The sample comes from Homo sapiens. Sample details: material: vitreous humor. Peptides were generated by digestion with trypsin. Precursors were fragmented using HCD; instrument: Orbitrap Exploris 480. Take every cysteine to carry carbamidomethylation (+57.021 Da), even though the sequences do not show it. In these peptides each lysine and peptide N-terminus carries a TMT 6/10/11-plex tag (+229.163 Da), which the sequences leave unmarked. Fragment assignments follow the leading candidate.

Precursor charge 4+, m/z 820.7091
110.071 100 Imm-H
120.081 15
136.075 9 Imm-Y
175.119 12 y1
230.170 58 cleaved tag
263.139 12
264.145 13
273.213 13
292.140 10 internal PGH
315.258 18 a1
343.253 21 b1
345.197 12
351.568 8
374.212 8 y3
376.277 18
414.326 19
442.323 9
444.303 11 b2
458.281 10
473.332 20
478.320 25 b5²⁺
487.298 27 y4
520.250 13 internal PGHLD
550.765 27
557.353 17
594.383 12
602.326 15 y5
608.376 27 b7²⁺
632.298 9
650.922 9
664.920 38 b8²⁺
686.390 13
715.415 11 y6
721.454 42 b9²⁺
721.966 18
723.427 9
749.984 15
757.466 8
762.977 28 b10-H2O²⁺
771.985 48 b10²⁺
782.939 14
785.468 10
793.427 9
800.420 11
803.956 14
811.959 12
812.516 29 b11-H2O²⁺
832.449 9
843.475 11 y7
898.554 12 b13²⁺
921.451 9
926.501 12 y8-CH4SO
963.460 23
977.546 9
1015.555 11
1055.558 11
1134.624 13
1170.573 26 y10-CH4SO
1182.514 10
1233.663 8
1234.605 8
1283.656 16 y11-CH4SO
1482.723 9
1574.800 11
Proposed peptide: ITPGKPYILTVPGHLDEM(+15.99)QLDIQAR, 99%
Chemical formula: C142[13C]8H245N35[15N]2O42S
Calculated mass: 3278.8103 Da
Mass error: -0.9 ppm
Backbone bonds with an ion: 14 of 24
Order not fixed by the main ion series: P3-K5, P6-Y7, V11-G13, H14-M18, Q23-A24